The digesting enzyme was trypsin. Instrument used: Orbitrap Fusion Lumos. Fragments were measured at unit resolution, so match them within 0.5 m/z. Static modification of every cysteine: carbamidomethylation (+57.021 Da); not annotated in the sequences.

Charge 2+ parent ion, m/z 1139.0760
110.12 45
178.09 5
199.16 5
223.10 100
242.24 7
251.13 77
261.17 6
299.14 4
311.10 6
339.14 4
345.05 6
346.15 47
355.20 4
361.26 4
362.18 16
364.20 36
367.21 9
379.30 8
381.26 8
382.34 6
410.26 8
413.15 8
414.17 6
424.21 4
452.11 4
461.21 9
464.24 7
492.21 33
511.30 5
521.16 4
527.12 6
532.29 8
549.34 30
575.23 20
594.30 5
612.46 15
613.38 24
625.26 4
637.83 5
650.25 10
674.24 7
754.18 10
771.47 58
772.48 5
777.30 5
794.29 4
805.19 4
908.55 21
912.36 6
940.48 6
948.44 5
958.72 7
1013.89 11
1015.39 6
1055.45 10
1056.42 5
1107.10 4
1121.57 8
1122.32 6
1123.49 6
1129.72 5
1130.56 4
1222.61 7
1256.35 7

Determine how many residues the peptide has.
Peptide length = 21 residues.

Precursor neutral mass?
The value is 2276.137 Da, the product of (m/z − 1.00728) and 2.

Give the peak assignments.
y2: 261.17
y3: 362.18
y4: 461.21
y5: 575.23
y6: 674.24
y7: 771.47
y8: 908.55
y12: 1222.61
y19^2: 1013.89
b2: 251.13
b3: 364.20
b4: 492.21
b5: 549.34
b7: 777.30
b8: 940.48
b9: 1055.45
b12^2: 650.25
b3-H2O: 346.15
b5-NH3: 532.29
a2: 223.10
a4: 464.24
a8: 912.36
y7 M+1: 772.48
b9 M+1: 1056.42

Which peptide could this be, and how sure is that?
HIIQGPMYDVSGAHPVNVTNK, 99%

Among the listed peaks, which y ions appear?
y2, y3, y4, y5, y6, y7, y8, y12 and y19.

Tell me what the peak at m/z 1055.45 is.
m/z 1055.45 is due to b9, that is, the first 9 residues (HIIQGPMYD), charge 1+.

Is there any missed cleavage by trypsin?
No, none.

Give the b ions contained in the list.
b2, b3, b4, b5, b7, b8, b9 and b12.